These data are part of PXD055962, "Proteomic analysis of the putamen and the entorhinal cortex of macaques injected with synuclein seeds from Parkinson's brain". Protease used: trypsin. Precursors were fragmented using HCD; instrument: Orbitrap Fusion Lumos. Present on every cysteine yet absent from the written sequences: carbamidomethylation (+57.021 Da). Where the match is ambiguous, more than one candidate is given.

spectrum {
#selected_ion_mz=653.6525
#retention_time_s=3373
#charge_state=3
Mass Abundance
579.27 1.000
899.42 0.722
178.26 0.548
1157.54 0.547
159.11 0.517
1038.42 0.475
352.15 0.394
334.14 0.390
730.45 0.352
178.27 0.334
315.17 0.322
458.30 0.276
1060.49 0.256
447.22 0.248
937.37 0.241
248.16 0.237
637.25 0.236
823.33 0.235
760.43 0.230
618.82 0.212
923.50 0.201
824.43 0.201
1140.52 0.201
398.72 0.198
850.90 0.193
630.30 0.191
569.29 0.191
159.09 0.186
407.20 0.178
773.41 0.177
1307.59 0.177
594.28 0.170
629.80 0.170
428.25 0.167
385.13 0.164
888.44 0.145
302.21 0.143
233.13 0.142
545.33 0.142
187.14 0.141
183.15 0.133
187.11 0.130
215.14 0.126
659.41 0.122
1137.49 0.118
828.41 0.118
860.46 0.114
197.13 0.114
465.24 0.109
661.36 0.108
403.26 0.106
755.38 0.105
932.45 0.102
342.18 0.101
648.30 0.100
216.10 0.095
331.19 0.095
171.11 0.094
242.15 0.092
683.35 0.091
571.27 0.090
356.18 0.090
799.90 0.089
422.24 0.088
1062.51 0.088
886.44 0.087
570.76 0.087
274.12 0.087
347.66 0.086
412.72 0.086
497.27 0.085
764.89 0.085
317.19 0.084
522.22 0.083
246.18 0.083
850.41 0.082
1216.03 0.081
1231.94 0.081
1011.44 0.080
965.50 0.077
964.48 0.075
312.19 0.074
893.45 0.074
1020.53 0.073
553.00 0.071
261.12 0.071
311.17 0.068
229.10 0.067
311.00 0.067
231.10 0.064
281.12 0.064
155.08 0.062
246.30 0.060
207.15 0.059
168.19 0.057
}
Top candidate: SVQLSWTPGDDNNSPITK
ID confidence: confident
PTMs: none
Formula: C84H131N23O31
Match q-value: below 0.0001
Protein: Neuronal cell adhesion molecule (NRCAM, A0A2I3LP58)
Precursor neutral mass: 1957.936 Da
Fragment matches: 159.09 = imm(W), 159.11 = a2, 187.11 = b2, 248.16 = y2, 312.19 = int(PIT), 315.17 = b3, 385.13 = int(PGDD), 428.25 = b4, 458.30 = y4, 497.27 = b5-H2O, 545.33 = y5, 570.76 = y11-NH3^2+, 571.27 = y11-NH3^2+ iso1, 579.27 = y11^2+, 629.80 = y12^2+, 630.30 = y12^2+ iso1, 683.35 = b6-H2O, 773.41 = y7, 888.44 = y8, 1060.49 = y10, 1140.52 = y11-NH3, 1157.54 = y11
Another precursor seems to contribute: YPIEHGIITNWDDMEK, 3+, precursor 654.31. Ions: 261.12 = b2, 407.20 = y3, 522.22 = y4, 637.25 = y5, 823.33 = y6, 923.50 = b8, 937.37 = y7, 1038.42 = y8